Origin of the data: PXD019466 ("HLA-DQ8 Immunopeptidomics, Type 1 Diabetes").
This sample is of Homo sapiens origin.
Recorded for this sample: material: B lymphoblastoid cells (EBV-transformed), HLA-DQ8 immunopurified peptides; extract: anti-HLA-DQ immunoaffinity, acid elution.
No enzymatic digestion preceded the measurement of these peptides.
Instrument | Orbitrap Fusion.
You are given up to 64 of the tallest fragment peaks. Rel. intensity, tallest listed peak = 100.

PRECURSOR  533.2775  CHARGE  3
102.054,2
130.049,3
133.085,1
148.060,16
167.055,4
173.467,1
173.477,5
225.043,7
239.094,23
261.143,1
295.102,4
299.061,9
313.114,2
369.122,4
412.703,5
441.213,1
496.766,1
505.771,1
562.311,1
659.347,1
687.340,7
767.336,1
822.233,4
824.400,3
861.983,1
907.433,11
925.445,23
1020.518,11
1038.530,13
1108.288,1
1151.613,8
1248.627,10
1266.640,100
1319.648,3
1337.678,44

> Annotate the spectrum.
y1 148.060, y2 261.143, b7 687.340, b8 824.400, b8(2+) 412.703, b9 925.445, b10 1038.530, b11 1151.613, b12 1266.640, b13 1337.678, y1-H2O 130.049, b9-H2O 907.433, b10-H2O 1020.518, b12-H2O 1248.627, a7 659.347, imm. E 102.054

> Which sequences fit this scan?
- TGRDASVHTLLDALE (99%)